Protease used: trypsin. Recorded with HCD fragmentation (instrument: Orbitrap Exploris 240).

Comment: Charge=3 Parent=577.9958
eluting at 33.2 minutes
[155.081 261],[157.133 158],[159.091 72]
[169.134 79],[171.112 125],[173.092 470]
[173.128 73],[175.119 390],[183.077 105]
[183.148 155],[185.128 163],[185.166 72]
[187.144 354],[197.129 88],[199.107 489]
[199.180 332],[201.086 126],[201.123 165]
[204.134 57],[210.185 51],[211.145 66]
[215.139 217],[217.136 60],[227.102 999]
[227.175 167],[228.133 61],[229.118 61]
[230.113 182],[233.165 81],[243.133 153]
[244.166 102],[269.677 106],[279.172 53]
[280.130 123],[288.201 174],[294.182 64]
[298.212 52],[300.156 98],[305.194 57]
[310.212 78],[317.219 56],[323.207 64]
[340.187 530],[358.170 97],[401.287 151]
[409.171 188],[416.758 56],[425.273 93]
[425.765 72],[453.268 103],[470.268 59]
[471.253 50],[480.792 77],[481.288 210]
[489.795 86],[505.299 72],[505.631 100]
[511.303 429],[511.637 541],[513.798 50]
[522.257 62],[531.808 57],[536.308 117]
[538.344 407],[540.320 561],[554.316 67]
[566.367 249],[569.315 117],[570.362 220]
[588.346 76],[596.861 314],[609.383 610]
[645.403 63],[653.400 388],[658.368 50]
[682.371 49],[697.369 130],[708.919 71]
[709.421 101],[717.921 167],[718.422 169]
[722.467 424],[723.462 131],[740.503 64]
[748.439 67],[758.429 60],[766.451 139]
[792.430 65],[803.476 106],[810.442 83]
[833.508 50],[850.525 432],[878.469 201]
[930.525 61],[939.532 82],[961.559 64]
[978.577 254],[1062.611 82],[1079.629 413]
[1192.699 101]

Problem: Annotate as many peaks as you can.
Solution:
m/z 157.133: LA-CO internal
m/z 173.092: a2
m/z 175.119: y1
m/z 183.077: b2-H2O
m/z 185.128: LA internal
m/z 187.144: IT-CO internal
m/z 197.129: IT-H2O internal
m/z 199.107: PE-CO internal
m/z 199.180: LI-CO internal
m/z 201.086: b2
m/z 215.139: IT internal
m/z 227.102: PE internal
m/z 227.175: LI internal
m/z 230.113: TQ internal
m/z 243.133: EL internal
m/z 269.677: y4(2+)
m/z 280.130: b3-H2O
m/z 288.201: y2
m/z 305.194: y5(2+)
m/z 340.187: PEL internal
m/z 358.170: TQQ internal
m/z 401.287: y3
m/z 409.171: b4-H2O
m/z 425.765: y7(2+)
m/z 453.268: PELI internal
m/z 471.253: ITQQ internal
m/z 489.795: y8(2+)
m/z 511.303: y13(3+)
m/z 511.637: y13(3+) M+1
m/z 522.257: b5-H2O
m/z 531.808: y9-NH3(2+)
m/z 538.344: y4
m/z 540.320: y9(2+)
m/z 554.316: PELIT internal
m/z 588.346: y10-NH3(2+)
m/z 596.861: y10(2+)
m/z 609.383: y5
m/z 653.400: y11(2+)
m/z 682.371: PELITQ internal
m/z 708.919: y12-H2O(2+)
m/z 709.421: y12-H2O(2+) M+1
m/z 717.921: y12(2+)
m/z 718.422: y12(2+) M+1
m/z 722.467: y6
m/z 766.451: y13(2+)
m/z 850.525: y7
m/z 961.559: y8-NH3
m/z 978.577: y8
m/z 1062.611: y9-NH3
m/z 1079.629: y9
m/z 1192.699: y10

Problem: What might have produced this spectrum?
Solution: EAPELITQQLAHLLR
Probability: 99%